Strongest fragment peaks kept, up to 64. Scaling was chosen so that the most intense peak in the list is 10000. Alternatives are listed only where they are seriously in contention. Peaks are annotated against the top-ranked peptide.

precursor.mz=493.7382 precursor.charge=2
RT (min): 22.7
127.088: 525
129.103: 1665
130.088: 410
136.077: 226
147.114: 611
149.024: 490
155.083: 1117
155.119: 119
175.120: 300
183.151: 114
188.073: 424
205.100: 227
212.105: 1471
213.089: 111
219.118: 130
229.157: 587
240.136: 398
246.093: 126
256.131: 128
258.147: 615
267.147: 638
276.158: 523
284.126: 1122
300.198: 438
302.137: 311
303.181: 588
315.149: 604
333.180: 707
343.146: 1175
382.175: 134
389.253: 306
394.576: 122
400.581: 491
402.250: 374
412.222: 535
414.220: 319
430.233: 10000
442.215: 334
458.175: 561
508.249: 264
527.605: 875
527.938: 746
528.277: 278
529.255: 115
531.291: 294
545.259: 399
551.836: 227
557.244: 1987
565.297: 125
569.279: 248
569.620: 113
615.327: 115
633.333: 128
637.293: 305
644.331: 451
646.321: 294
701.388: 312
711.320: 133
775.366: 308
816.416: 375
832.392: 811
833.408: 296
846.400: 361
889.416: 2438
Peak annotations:
147.114: y1
276.158: y2
333.180: y3
430.233: y4
545.259: y5
644.331: y6
775.366: y7
832.392: y8
889.416: y9
155.083: b2
212.105: b3
343.146: b4
442.215: b5
557.244: b6
711.320: b8
129.103: y1-H2O
130.088: y1-NH3
258.147: y2-H2O
412.222: y4-H2O
127.088: a2
315.149: a4
414.220: a5
213.089: DP internal
246.093: GGM internal
284.126: PGE internal
Likeliest peptide: PGGMVDPGEK [0.99]
Share of listed intensity explained: 69%; Protein match: ADP-ribose pyrophosphatase, mitochondrial (NUDT9, Q9BW91); Neutral mass: 985.462 Da

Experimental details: The sample analysed here came from Homo sapiens. MS2 fragmentation method: HCD.